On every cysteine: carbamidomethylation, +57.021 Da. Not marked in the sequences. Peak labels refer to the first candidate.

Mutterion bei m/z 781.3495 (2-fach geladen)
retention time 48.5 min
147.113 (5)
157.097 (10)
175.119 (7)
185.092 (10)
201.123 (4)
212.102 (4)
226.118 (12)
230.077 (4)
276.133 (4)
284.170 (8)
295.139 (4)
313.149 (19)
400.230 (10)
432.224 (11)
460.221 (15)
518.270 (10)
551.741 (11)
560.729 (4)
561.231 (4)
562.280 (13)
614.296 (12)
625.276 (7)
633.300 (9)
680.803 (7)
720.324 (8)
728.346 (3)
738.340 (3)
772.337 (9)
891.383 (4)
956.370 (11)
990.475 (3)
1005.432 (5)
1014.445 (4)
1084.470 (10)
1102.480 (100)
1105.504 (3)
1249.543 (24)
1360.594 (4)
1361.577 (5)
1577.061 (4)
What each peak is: y1+ 147.113; y2+ 284.170; y4+ 518.270; y5+ 633.300; y7+ 891.383; y8+ 1005.432; y9+ 1102.480; y9++ 551.741; y10+ 1249.543; y10++ 625.276; b2+ 185.092; b3+ 313.149; b4+ 460.221; y9-H2O+ 1084.470; y11-NH3+ 1360.594; y11-NH3++ 680.803; b3-H2O+ 295.139; a2+ 157.097; a4+ 432.224; p-H2O++ 772.337; int PN 212.102; int PQ 226.118; int QF 276.133
Proposed peptide: SPQFPNEEDSFHK (near certain)
PTMs: none
Chemical formula: C69H96N18O24
Theoretical neutral mass: 1560.6845 Da
Bond coverage: 9 of 12
Measured neutral mass: 1560.684 Da
Order not shown by the fragments: S1-P2, S10-F11

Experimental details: The biological material was derived from Homo sapiens. Experimental condition: strain: NB4; material: cells; medium: RPMI-1640; method: label-free nanoLC-MS/MS, Q Exactive, Top10 HCD. Method used for fragmentation: HCD.